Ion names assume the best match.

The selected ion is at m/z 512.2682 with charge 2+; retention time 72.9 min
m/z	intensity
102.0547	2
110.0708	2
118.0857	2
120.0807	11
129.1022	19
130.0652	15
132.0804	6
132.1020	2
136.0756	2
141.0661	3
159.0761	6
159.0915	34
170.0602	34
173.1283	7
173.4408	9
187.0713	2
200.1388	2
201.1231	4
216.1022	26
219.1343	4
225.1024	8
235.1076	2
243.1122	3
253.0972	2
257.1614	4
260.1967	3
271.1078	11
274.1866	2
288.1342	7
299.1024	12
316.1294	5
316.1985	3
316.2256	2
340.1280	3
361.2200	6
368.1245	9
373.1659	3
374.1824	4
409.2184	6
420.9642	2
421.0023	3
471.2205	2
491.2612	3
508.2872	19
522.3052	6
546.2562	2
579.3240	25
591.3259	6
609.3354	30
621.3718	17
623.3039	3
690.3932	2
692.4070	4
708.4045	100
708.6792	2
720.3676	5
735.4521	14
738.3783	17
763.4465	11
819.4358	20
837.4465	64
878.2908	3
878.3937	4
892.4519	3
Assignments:
118.0857: y(1)
274.1866: y(2)
361.2200: y(3)
508.2872: y(4)
621.3718: y(5)
708.4045: y(6)
837.4465: y(7)
316.1294: b(2)
257.1614: y(2)-NH3
491.2612: y(4)-NH3
690.3932: y(6)-H2O
819.4358: y(7)-H2O
288.1342: a(2)
173.1283: int(SL-CO)
201.1231: int(SL)
235.1076: int(FS)
102.0547: imm. E
120.0807: imm. F
159.0915: imm. W
Match: WESLFSRV (confidence 99%)
Mods: none
Elemental formula: C48H70N12O13
Precursor mass error: +3.2 ppm
Explained intensity: 48%
Backbone bonds with an ion: 7 of 7
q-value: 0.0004
Protein match: Fatty acid synthase (FASN, P49327)
Protein's organism: Homo sapiens
Measured neutral mass: 1022.522 Da

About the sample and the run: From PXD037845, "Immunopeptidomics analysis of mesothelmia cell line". The analysed material came from Homo sapiens. HLA class I immunopeptidome of a patient-derived epithelioid mesothelioma cell line, explored to find candidate tumor antigens (cancer testis antigens, endogenous retrovirus-derived and modified peptides) for vaccines. HLA-I peptides were immunoprecipitated from one cell line and fractionated into 10 pooled RP-HPLC fractions, each analysed by LC-MS/MS. No digest: the peptides were measured without adding a protease. Spectra from Orbitrap Fusion.